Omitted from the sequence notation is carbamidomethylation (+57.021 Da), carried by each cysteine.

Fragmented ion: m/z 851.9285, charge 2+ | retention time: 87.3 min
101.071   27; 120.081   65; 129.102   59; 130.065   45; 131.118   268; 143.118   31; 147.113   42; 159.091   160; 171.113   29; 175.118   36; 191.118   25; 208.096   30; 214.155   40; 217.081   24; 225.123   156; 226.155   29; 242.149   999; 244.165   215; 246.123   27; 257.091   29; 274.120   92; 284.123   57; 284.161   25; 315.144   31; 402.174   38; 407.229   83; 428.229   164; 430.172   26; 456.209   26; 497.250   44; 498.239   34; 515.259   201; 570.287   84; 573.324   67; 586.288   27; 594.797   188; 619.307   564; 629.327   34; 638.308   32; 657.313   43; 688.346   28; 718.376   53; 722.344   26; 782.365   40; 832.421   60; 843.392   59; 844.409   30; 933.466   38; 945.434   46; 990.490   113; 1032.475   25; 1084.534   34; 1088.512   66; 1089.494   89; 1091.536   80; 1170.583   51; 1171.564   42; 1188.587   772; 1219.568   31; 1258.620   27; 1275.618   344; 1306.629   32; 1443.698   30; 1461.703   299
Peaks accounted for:
y1	147.11
y2	244.17
y3	407.23
y5	619.31
y6	718.38
y7	832.42
y8	933.47
y9	990.49
y10	1091.54
y11	1188.59
y11^2	594.80
y12	1275.62
y12^2	638.31
y13	1461.70
b2	242.15
b3	428.23
b4	515.26
b10	1084.53
y1-H2O	129.10
y2-H2O	226.16
y11-H2O	1170.58
y11-NH3	1171.56
y11-NH3^2	586.29
y13-H2O	1443.70
y13-H2O^2	722.34
b2-NH3	225.12
b4-H2O	497.25
b4-NH3	498.24
a2	214.16
internal WS-CO	246.12
internal WS	274.12
internal QW	315.14
internal QWS	402.17
internal PTGTNV	570.29
imm. Q	101.07
imm. W	159.09
Sequence: LQWSPTGTNVPDYPK
How sure: 0.99
Also possible: none found
Calculated mass: 1701.8362 Da
Explained intensity: 80%
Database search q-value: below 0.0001
Observed mass: 1701.842 Da

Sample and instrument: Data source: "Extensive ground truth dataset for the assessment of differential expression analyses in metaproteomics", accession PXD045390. Digest: trypsin. MS/MS on Orbitrap Exploris 480, fragmentation by HCD.